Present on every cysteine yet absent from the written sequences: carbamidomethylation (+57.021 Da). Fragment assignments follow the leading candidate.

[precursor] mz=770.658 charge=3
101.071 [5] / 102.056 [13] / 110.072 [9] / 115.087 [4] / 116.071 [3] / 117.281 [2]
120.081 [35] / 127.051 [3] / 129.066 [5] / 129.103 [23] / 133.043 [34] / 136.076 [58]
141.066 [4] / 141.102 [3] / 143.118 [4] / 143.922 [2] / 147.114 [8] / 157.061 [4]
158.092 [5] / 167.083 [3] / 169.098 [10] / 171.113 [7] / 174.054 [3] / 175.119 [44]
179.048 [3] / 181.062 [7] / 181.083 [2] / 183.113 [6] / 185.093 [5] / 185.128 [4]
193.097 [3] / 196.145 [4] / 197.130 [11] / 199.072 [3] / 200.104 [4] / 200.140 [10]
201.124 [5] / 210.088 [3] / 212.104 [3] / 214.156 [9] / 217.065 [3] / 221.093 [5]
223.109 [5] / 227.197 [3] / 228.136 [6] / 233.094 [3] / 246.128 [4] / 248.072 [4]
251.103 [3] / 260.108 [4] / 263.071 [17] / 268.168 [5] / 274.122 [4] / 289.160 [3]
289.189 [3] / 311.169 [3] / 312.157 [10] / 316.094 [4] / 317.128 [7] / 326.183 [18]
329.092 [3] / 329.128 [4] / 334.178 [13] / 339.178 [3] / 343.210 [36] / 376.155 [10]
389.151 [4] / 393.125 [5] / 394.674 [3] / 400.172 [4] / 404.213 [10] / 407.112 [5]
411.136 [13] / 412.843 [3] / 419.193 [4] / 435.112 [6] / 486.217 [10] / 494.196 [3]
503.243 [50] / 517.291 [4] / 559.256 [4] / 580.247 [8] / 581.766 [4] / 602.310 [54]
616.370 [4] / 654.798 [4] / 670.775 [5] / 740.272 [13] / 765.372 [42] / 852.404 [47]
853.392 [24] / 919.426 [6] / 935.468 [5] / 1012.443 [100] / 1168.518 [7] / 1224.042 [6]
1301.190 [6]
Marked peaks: Imm-E (102.056); Imm-C(cam) (133.043); Imm-Y (136.076); internal PA-CO (141.102); internal GL-CO (143.118); y1-NH3 (158.092); internal PA (169.098); internal GL (171.113); y1 (175.119); a2 (193.097); b2 (221.093); internal SY-CO (223.109); internal SY-H2O (233.094); internal CI-CO (246.128); internal CS (248.072); internal SY (251.103); internal VC (260.108); internal CI (274.122); internal CGV (317.128); y3-NH3 (326.183); internal CPA (329.128); b3 (334.178); y3 (343.210); internal DCI (389.151); internal CSY-H2O (393.125); internal CSY (411.136); y4-NH3 (486.217); y4 (503.243); b5 (580.247); y5 (602.310); b6 (740.272); y6 (765.372); y7 (852.404); y8 (1012.443); y10 (1168.518)
Shortlist:
  YGLMDCIECGVCSYVCPAR, high, 99%
Modifications: only the fixed ones; Molecular formula: C95H148N26O31S5; Calculated mass: 2308.9407 Da; Cleavages seen: 12 of 18; Protein match: Ion-translocating oxidoreductase complex subunit C (rnfC, A0AA87NSQ2); Residues: 408-426

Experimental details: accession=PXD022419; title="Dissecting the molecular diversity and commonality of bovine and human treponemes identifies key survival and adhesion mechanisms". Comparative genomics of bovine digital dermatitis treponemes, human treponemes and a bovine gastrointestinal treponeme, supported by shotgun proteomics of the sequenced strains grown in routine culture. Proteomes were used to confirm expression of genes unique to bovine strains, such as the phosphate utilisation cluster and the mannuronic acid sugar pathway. The proteins underwent trypsin digestion. Data were collected on Q Exactive.